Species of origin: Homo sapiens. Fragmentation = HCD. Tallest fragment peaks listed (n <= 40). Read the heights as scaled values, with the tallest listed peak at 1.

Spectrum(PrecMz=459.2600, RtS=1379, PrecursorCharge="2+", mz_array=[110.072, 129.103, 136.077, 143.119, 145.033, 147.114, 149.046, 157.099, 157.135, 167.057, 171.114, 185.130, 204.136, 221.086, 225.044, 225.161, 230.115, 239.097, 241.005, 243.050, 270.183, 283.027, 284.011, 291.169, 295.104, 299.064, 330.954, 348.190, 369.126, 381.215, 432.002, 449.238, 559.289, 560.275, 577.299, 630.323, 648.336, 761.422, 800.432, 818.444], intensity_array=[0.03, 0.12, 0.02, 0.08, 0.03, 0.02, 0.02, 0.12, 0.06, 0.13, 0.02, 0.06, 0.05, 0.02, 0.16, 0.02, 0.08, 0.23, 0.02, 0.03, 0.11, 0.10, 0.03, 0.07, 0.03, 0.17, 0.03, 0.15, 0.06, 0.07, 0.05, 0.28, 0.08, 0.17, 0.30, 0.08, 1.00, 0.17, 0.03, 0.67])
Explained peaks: 129.10 a2 | 143.12 GI-CO internal | 147.11 y1 | 157.10 b2 | 157.14 IA-CO internal | 171.11 GI internal | 185.13 IA internal | 204.14 y2 | 230.12 QT internal | 270.18 b3 | 291.17 y3 | 348.19 y4 | 381.22 y8++ | 449.24 y5 | 559.29 y6-H2O | 560.28 y6-NH3 | 577.30 y6 | 630.32 y7-H2O | 648.34 y7 | 761.42 y8 | 800.43 y9-H2O | 818.44 y9
First choice: VGIAQTGSGK
Match probability: 0.99
Formula: C38H68N12O14
Precursor error: +8.3 ppm
Matched intensity: 76%
Source protein: Probable ATP-dependent RNA helicase DDX17 (DDX17, Q92841)
Protein positions: 212-221
Organism: Homo sapiens
Measured neutral mass: 916.505 Da
Order taken from the database: none